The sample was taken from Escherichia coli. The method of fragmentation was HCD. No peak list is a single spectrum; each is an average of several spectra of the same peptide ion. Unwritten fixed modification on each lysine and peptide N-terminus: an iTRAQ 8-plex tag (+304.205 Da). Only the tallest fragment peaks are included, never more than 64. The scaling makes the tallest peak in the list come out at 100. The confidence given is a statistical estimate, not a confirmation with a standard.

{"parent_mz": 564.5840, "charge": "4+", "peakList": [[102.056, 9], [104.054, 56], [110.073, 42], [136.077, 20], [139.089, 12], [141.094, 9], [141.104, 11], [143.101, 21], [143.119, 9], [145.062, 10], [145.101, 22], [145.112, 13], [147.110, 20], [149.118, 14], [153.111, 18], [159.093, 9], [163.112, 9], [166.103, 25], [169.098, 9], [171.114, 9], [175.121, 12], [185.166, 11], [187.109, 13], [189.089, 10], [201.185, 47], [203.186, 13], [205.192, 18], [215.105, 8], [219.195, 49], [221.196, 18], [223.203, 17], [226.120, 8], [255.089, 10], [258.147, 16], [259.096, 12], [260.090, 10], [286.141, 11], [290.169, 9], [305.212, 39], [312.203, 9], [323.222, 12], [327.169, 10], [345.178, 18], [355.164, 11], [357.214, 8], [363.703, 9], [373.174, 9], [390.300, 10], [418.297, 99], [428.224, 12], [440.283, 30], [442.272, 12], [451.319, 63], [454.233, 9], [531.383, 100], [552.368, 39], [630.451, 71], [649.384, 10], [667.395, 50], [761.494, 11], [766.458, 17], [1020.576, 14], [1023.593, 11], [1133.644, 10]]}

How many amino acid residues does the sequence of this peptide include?
Length: 16 residues.

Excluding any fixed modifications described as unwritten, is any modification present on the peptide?
Yes. Modification entry: deamidation on N6.

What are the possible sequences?
ILVMSN[+0.9840]GLVSGIVDTK
Match confidence: 99%
Not ruled out: none

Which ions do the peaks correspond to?
451.32 = y1 | 552.37 = y2 | 667.40 = y3 | 766.46 = y4 | 440.28 = y5++ | 1023.59 = y7 | 418.30 = b1 | 531.38 = b2 | 630.45 = b3 | 761.49 = b4 | 1020.58 = b7 | 1133.64 = b8 | 649.38 = y3-H2O | 390.30 = a1 | 143.12 = int. GL-CO | 145.06 = int. SG | 169.10 = int. VS-H2O | 171.11 = int. GL | 187.11 = int. VS | 215.11 = int. VD | 258.15 = int. SGI | 260.09 = int. SN[+0.9840]G | 286.14 = int. N[+0.9840]GL | 357.21 = int. GLVS | 373.17 = int. SN[+0.9840]GL | 104.05 = immonium M | 305.21 = tag ion